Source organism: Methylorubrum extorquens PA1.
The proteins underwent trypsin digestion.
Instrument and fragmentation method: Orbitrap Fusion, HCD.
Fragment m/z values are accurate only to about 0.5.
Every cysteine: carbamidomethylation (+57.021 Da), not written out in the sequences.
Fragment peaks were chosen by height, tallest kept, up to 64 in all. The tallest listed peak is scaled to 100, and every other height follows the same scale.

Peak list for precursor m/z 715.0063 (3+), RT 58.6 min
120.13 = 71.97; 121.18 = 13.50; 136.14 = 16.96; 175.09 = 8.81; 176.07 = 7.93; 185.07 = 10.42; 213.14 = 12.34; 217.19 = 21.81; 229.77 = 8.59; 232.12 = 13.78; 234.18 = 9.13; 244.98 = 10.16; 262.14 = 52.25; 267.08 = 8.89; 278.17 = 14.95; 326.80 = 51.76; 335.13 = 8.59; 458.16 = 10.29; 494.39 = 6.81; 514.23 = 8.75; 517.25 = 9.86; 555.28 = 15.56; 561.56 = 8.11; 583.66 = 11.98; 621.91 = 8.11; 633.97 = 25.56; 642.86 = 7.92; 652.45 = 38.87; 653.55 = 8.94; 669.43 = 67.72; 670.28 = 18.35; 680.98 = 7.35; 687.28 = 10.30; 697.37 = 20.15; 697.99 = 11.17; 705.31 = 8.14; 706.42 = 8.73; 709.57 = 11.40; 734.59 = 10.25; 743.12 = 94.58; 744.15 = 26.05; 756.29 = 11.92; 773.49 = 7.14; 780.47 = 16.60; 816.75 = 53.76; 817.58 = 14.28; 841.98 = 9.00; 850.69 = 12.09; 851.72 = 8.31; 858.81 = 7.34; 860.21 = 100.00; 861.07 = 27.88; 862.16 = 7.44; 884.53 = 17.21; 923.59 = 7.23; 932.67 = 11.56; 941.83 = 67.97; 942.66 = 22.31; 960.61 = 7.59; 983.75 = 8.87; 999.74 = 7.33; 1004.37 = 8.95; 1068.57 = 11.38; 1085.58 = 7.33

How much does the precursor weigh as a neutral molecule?
Computed: 2141.997 Da. Method: (m/z − 1.00728) × 3.

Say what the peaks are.
175.09 -> y1+; 232.12 -> y2+; 458.16 -> y4+; 229.77 -> y4++; 555.28 -> y5+; 278.17 -> y5++; 652.45 -> y6+; 326.80 -> y6++; 780.47 -> y8+; 633.97 -> y12++; 669.43 -> y13++; 743.12 -> y14++; 816.75 -> y15++; 860.21 -> y16++; 941.83 -> y17++; 262.14 -> b2+; 706.42 -> y7-NH3+; 234.18 -> a2+; 120.13 -> immonium F; 136.14 -> immonium Y; 653.55 -> y6+ isotope

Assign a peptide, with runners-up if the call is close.
FNYSFFATNRDGAPPPEGR [very high]